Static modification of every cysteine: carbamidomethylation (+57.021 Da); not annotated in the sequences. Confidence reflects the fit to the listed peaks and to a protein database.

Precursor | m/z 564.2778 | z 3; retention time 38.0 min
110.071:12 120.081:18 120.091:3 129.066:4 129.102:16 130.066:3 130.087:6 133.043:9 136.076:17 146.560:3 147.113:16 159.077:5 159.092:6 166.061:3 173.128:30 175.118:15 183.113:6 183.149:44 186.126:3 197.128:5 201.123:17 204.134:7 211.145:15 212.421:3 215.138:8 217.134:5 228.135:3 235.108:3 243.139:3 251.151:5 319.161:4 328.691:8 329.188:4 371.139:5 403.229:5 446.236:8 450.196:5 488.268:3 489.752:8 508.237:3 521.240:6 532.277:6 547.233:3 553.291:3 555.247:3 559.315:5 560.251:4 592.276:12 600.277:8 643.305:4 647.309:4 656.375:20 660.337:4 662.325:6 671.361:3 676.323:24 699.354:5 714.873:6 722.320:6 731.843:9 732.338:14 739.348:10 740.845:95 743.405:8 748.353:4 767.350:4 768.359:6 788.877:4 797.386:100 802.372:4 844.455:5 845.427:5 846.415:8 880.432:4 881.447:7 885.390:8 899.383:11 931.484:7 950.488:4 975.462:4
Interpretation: PLEGRYEWQEVER [0.99]
Chemical formula: C75H111N21O24 | Calculated mass: 1689.8111 Da | Mass error: +0.3 ppm | Intensity explained: 48% | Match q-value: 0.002 | Protein's organism: Mus musculus | Measured neutral mass: 1689.812 Da
Ion assignments: {"136.076": "immonium Y", "159.092": "immonium W", "175.118": "y1", "183.149": "a2", "211.145": "b2", "403.229": "y3", "532.277": "y4", "643.305": "y5-17", "660.337": "y5", "676.323": "y10(2+)", "699.354": "b6-17", "731.843": "y11-18(2+)", "732.338": "y11-17(2+)", "740.845": "y11(2+)", "788.877": "y12-17(2+)", "797.386": "y12(2+)", "845.427": "b7", "846.415": "y6", "975.462": "y7"}

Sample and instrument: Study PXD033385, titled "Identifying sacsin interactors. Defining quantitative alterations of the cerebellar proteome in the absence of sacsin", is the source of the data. The study covers Homo sapiens and Mus musculus. Experimental condition: strain: C57BL/6; material: cerebellum; genotype: wild type; extract: whole tissue lysate (8 M urea); method: Orbitrap Exploris 480. Enzymatic digestion was performed using trypsin. Acquired with HCD fragmentation.